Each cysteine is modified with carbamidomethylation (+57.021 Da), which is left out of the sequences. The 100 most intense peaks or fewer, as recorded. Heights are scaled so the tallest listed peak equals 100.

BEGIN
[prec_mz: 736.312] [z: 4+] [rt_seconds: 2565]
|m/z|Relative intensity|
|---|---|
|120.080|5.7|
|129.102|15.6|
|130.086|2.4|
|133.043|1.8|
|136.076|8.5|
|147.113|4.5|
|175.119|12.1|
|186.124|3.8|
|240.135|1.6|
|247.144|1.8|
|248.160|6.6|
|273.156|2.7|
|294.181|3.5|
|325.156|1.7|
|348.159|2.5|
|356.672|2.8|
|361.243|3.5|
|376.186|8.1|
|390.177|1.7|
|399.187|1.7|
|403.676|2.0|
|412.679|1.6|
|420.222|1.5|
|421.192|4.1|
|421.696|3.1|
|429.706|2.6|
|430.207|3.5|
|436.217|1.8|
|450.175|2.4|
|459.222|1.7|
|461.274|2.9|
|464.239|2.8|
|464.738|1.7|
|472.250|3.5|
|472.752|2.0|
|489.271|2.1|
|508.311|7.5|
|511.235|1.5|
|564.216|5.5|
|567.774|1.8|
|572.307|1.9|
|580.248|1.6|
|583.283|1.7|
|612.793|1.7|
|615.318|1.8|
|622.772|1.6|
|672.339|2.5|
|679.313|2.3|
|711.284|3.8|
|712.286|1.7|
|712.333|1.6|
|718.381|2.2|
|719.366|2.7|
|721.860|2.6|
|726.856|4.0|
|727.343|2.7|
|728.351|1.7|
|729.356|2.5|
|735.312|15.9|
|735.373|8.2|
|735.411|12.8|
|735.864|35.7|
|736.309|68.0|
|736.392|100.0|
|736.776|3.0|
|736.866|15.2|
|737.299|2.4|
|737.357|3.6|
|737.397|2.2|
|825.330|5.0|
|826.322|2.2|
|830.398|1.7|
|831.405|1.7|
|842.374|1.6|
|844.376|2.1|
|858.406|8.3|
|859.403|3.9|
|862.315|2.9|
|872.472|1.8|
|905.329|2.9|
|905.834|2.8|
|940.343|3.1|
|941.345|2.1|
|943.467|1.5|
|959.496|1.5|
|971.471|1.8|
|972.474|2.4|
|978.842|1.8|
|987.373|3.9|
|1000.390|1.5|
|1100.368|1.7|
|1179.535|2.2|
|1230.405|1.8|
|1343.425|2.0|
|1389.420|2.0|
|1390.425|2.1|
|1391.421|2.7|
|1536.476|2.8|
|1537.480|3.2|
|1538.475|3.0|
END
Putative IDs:
#1 KRDNTNEIYSGKFCECDNFNCDR | 99%
Molecular formula: C119H180N38O44S3 | Intensity explained: 30% | Bonds covered: 11 of 22 | Protein match: Integrin beta-1 (ITGB1, P05556) | Residues the ladder does not order: K1-T5, I8-Y9, S10-E15, C21-D22
Annotated peaks: 175.12 y1, 450.18 y3, 564.22 y4, 711.28 y5, 825.33 y6, 940.34 y7, 1100.37 y8, 615.32 b5, 729.36 b6, 858.41 b7, 429.71 b7++, 567.77 b9++, 712.33 b6-NH3, 356.67 b6-NH3++, 421.19 b7-NH3++, 736.31 prec++++, 273.16 int SGK, 420.22 int SGKF, 436.22 int YSGK, 120.08 immonium F, 133.04 immonium C(cam), 136.08 immonium Y, 421.70 b7-NH3++ M+1, 712.29 y5 M+1, 859.40 b7 M+1, 941.35 y7 M+1

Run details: Sample origin: Homo sapiens. Sample conditions: clinical group: histologically normal; time: fetal; material: liver; extract: basic reversed-phase peptide fractionation; method: basic reversed-phase fractionation, LTQ Orbitrap Elite; fraction: 35. Protein digestion was performed with trypsin. Fragmentation method: HCD.